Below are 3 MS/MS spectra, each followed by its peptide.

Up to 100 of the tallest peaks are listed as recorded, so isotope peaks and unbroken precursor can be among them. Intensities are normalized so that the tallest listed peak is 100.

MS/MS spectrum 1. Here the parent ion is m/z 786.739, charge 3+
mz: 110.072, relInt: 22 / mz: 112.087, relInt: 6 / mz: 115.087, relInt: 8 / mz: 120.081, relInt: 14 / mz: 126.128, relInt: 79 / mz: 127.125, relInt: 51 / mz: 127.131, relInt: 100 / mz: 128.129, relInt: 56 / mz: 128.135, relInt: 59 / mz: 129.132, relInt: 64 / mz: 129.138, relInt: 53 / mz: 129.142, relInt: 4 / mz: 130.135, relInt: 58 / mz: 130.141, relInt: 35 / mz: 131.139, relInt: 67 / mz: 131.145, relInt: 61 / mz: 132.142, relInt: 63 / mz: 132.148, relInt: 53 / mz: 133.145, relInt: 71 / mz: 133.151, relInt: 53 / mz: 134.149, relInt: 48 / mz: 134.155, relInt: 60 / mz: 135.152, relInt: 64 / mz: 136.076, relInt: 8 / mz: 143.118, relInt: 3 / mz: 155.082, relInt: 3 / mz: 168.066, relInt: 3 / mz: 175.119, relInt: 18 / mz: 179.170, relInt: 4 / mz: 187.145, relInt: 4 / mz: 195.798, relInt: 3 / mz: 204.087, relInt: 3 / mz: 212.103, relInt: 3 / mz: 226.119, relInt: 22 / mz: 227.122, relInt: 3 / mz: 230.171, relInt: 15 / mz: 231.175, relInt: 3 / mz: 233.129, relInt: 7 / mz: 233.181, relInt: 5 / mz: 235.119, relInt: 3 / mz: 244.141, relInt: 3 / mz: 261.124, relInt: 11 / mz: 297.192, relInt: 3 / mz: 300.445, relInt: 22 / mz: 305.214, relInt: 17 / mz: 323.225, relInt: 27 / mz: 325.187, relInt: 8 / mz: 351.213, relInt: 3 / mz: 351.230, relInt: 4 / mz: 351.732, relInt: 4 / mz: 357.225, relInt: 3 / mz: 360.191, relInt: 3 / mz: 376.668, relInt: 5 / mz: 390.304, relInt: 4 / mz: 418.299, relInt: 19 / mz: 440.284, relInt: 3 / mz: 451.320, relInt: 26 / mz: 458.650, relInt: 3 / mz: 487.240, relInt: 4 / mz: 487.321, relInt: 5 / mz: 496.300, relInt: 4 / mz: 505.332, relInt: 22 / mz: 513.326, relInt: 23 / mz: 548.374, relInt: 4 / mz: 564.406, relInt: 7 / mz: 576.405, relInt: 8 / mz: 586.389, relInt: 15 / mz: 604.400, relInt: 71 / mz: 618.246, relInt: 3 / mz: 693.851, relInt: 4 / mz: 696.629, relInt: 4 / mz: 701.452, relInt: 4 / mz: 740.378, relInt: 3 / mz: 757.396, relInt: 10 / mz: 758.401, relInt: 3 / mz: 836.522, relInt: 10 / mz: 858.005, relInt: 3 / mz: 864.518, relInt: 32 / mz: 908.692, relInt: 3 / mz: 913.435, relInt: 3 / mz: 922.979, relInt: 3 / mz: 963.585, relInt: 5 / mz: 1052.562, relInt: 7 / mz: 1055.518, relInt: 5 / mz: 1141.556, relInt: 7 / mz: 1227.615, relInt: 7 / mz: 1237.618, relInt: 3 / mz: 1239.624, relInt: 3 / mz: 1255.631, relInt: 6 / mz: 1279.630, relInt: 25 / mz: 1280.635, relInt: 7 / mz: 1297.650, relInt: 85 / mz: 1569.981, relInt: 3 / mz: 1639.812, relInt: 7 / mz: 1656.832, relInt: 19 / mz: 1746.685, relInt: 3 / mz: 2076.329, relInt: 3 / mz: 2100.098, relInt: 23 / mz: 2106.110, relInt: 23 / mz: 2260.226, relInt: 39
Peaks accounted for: 112.087 (immonium R-NH3) | 126.128 (reporter ion) | 127.125 (reporter ion) | 127.131 (reporter ion) | 128.129 (reporter ion) | 128.135 (reporter ion) | 129.132 (reporter ion) | 129.138 (reporter ion) | 129.142 (reporter ion) | 130.135 (reporter ion) | 130.141 (reporter ion) | 131.139 (reporter ion) | 131.145 (reporter ion) | 132.142 (reporter ion) | 132.148 (reporter ion) | 133.145 (reporter ion) | 133.151 (reporter ion) | 134.149 (reporter ion) | 134.155 (reporter ion) | 135.152 (reporter ion) | 136.076 (immonium Y) | 175.119 (y1) | 226.119 (internal-PQ) | 227.122 (internal-PQ 13C) | 233.129 (internal-PY-CO) | 244.141 (y2-H3PO4) | 261.124 (internal-PY) | 305.214 (intact tag) | 325.187 (internal-VPQ) | 357.225 (y3-H3PO4) | 360.191 (internal-VPY) | 390.304 (a1) | 418.299 (b1) | 487.240 (y8-H3PO4^2) | 487.321 (b2-H2O) | 505.332 (b2) | 513.326 (y4-H3PO4) | 576.405 (a3) | 586.389 (b3-H2O) | 604.400 (b3) | 701.452 (b4) | 757.396 (y6-H3PO4) | 758.401 (y6-H3PO4 13C) | 836.522 (a5) | 864.518 (b5) | 963.585 (b6) | 1297.650 (y11-H3PO4) | 1656.832 (y14-H3PO4)
Likeliest peptide: (+304.21)-LSVPYVPQVTDEDRLS(+79.97)R (prob. 0.99)
Mods: a TMTpro tag on the N-terminus and phosphorylation on S16
Stretches of unproven order: P7-S16

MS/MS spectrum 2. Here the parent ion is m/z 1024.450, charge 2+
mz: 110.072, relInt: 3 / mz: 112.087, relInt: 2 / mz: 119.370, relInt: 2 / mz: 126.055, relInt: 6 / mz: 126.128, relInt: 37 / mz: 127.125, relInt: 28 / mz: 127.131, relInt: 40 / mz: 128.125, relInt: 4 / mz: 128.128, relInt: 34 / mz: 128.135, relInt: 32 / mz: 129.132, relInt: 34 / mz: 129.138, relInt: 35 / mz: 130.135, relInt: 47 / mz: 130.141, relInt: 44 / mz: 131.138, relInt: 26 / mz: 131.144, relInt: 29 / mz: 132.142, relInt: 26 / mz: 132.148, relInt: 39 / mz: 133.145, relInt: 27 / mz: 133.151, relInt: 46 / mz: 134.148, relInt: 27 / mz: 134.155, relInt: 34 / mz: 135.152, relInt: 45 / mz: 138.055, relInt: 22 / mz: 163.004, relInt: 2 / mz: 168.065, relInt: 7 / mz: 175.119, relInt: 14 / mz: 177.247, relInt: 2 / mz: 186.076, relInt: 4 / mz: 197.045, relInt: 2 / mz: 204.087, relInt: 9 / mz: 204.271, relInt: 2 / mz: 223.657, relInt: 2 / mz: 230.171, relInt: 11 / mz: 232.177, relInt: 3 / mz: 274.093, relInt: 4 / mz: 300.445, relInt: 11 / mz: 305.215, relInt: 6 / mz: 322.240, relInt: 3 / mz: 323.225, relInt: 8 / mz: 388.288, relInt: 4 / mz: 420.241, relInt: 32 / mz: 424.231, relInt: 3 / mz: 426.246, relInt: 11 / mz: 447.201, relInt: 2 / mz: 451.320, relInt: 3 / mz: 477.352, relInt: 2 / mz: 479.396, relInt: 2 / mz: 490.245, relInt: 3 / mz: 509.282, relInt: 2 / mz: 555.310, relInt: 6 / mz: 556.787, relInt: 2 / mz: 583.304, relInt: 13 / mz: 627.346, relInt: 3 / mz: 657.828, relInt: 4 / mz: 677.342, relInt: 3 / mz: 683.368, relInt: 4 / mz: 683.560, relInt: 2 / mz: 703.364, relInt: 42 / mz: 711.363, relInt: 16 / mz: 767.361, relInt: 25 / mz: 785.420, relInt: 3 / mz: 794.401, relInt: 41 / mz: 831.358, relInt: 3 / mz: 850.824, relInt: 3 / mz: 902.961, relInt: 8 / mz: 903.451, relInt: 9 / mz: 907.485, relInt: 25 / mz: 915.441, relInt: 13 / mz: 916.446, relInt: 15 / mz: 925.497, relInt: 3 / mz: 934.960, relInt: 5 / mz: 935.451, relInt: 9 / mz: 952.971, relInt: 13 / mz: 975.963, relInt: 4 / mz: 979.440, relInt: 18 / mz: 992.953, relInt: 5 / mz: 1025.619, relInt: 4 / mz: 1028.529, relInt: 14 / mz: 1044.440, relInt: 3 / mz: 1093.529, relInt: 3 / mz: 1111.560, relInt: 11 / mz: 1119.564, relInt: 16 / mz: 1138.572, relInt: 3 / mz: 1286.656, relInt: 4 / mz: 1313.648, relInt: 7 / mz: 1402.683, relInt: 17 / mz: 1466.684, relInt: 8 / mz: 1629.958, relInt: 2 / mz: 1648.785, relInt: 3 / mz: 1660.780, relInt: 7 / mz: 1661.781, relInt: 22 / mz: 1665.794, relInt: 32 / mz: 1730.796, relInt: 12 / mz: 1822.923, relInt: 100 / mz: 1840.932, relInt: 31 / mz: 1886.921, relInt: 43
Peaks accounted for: 110.072 (immonium H) | 112.087 (immonium R-NH3) | 126.128 (reporter ion) | 127.125 (reporter ion) | 127.131 (reporter ion) | 128.125 (reporter ion) | 128.128 (reporter ion) | 128.135 (reporter ion) | 129.132 (reporter ion) | 129.138 (reporter ion) | 130.135 (reporter ion) | 130.141 (reporter ion) | 131.138 (reporter ion) | 131.144 (reporter ion) | 132.142 (reporter ion) | 132.148 (reporter ion) | 133.145 (reporter ion) | 133.151 (reporter ion) | 134.148 (reporter ion) | 134.155 (reporter ion) | 135.152 (reporter ion) | 175.119 (y1) | 305.215 (intact tag) | 420.241 (b1) | 426.246 (y4-CH4SO) | 490.245 (y4) | 555.310 (a2) | 583.304 (b2) | 683.368 (a3) | 711.363 (b3) | 767.361 (y7-CH4SO) | 794.401 (b4-H3PO4) | 831.358 (y7) | 907.485 (b5-H3PO4) | 979.440 (y9-CH4SO) | 1119.564 (b7-H3PO4) | 1313.648 (b9-H3PO4)
Likeliest peptide: (+304.21)-DYQT(+79.97)LPDGHM(+15.99)PAM(+15.99)R (prob. 0.99)
Mods: a TMTpro tag on the N-terminus, phosphorylation on T4, oxidation on M10 and oxidation on M13
Stretches of unproven order: T4-D7, G8-M10, P11-M13

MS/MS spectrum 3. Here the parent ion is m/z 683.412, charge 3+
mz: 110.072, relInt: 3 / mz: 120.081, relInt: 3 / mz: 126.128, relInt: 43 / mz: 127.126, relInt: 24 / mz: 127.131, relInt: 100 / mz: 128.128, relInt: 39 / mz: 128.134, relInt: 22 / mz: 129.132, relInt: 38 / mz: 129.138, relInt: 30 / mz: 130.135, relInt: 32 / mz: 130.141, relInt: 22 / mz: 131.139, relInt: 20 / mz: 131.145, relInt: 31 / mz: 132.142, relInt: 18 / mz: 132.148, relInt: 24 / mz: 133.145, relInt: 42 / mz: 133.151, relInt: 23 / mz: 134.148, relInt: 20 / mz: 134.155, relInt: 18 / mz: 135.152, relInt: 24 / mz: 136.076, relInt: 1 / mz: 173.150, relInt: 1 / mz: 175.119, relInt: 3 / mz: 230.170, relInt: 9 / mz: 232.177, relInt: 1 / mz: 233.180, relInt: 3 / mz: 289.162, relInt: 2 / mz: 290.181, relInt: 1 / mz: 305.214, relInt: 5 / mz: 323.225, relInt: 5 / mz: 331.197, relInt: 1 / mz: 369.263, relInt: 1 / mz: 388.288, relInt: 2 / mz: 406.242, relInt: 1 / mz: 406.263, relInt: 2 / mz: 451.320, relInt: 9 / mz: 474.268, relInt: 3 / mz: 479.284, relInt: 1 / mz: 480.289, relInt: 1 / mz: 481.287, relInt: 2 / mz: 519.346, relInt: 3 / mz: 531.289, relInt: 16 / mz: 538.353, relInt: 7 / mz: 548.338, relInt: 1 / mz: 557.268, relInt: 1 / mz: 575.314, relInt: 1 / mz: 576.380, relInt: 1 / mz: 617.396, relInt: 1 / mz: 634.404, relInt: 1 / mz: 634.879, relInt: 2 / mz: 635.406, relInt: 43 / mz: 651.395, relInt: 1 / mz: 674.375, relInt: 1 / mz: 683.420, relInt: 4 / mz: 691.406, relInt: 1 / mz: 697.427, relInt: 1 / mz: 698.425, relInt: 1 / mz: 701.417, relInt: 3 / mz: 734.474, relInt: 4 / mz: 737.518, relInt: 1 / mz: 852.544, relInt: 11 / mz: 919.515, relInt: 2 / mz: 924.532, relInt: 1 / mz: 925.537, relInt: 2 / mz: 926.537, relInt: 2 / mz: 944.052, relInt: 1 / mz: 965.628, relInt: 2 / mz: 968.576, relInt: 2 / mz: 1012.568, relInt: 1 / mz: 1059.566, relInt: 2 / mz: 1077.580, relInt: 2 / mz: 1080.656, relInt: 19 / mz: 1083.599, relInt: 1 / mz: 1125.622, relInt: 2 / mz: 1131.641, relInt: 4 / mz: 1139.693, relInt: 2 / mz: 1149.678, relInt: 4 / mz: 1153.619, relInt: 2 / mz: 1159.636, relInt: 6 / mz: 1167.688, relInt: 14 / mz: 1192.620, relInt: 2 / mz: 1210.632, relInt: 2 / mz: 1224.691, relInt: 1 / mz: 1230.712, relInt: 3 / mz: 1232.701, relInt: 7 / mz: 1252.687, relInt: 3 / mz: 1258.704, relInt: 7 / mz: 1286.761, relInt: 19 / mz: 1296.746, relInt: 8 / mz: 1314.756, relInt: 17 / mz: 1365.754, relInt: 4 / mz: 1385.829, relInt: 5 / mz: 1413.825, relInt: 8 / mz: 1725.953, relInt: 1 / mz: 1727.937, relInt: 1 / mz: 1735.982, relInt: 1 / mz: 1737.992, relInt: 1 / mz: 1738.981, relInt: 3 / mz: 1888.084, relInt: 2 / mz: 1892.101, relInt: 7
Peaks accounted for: 120.081 (immonium F) | 126.128 (reporter ion) | 127.126 (reporter ion) | 127.131 (reporter ion) | 128.128 (reporter ion) | 128.134 (reporter ion) | 129.132 (reporter ion) | 129.138 (reporter ion) | 130.135 (reporter ion) | 130.141 (reporter ion) | 131.139 (reporter ion) | 131.145 (reporter ion) | 132.142 (reporter ion) | 132.148 (reporter ion) | 133.145 (reporter ion) | 133.151 (reporter ion) | 134.148 (reporter ion) | 134.155 (reporter ion) | 135.152 (reporter ion) | 305.214 (intact tag) | 369.263 (b1^2) | 451.320 (y1) | 538.353 (y2) | 617.396 (y3-H2O) | 635.406 (y3) | 734.474 (y4) | 737.518 (b1) | 852.544 (b2) | 965.628 (b3) | 968.576 (y6) | 1080.656 (b4) | 1083.599 (y7) | 1139.693 (a5) | 1149.678 (b5-H2O) | 1167.688 (b5) | 1286.761 (a6) | 1296.746 (b6-H2O) | 1314.756 (b6) | 1385.829 (a7) | 1413.825 (b7)
Likeliest peptide: (+304.21)-K(+304.21)DIDSFVPSK(+304.21) (prob. 0.99)
Mods: a TMTpro tag on the N-terminus, a TMTpro tag on K1 and a TMTpro tag on K10
Stretches of unproven order: none

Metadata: Organism(s): Homo sapiens. The study looks for molecular signatures of myocardial recovery after left ventricular assist device (LVAD) support in heart failure. Paired pre- and post-LVAD left ventricular samples from responders and non-responders, plus non-failing control hearts, were profiled by TMTpro quantitative proteomics and phosphoproteomics. SP3 digestion with Lys-C/trypsin, serial TiO2 then Fe-NTA phosphopeptide enrichment, TMTpro labelling, high-pH reversed-phase fractionation into 12 fractions, nanoLC C18 on Q Exactive HF-X, MS2 by HCD. The digesting enzyme was trypsin. MS used: Q Exactive HF-X. The software merged each recognised isotope cluster into one peak at charge 1.